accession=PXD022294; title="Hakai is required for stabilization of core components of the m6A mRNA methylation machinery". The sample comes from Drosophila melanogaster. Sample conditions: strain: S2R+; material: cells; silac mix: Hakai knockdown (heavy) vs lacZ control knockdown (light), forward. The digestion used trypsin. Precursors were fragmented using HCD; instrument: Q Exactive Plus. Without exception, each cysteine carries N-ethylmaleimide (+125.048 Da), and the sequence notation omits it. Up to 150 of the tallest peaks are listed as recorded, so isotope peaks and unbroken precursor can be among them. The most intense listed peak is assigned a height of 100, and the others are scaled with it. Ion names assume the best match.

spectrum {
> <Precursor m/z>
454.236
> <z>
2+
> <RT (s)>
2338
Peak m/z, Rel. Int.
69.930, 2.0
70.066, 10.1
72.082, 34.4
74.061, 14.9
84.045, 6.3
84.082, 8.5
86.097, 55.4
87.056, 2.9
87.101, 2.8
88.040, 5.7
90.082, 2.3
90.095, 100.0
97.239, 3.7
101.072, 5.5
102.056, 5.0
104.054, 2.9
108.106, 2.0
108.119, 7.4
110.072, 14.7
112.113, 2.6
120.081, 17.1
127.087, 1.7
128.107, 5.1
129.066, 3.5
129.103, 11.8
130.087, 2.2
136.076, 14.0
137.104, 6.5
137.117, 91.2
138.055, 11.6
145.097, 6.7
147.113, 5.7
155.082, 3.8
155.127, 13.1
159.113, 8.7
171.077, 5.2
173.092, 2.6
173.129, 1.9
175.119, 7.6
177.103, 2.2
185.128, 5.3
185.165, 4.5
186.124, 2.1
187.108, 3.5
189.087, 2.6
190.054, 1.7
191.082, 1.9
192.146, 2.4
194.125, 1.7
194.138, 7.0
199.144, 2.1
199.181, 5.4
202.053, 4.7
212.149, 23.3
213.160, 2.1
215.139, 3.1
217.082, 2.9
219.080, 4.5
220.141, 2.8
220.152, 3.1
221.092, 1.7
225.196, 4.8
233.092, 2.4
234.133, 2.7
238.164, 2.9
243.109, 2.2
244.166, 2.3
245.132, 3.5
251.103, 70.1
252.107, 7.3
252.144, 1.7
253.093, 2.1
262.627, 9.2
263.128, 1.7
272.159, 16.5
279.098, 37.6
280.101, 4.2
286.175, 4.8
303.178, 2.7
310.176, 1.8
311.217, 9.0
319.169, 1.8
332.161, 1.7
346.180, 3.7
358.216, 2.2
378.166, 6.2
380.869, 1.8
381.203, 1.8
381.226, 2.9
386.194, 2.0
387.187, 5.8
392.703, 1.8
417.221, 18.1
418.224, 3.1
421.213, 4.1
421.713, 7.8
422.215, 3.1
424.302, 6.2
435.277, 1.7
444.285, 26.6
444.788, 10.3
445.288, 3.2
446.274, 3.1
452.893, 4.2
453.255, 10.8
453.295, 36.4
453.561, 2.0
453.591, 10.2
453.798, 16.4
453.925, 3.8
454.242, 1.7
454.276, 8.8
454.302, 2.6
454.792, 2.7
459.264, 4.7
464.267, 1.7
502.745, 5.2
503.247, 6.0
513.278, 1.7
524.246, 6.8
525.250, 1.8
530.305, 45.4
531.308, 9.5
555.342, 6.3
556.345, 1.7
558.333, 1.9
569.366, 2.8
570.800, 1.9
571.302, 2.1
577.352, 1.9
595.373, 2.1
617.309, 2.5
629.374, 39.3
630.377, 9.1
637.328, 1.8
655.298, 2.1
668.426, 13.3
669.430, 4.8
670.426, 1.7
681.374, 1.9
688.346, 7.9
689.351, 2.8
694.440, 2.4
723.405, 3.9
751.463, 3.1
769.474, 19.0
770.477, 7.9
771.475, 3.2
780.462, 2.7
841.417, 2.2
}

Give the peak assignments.
y1 175.119
y2 303.178
y3 417.221
y4 530.305
y5 629.374
b2 279.098
b3 378.166
y4-NH3 513.278
a1 88.040
a2 251.103
V immonium 72.082
Q-NH3 immonium 84.045
L/I immonium 86.097
N immonium 87.056
Q immonium 101.072
Y immonium 136.076
L/I immonium isotope 87.101
a2 isotope 252.107
b2 isotope 280.101
y3 isotope 418.224
y4 isotope 531.308
y5 isotope 630.377

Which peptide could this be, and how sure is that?
#1 DYVLNQR	highly likely, 95%

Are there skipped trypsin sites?
Zero.

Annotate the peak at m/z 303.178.
The peak at m/z 303.178 is the ion y2, which here means the last 2 residues (QR), charge 1+.

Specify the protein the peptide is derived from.
Rho GTPase-activating protein 92B (RhoGAP92B, Q9VDS5), residues 214 to 220.

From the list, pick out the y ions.
y1, y2, y3, y4 and y5.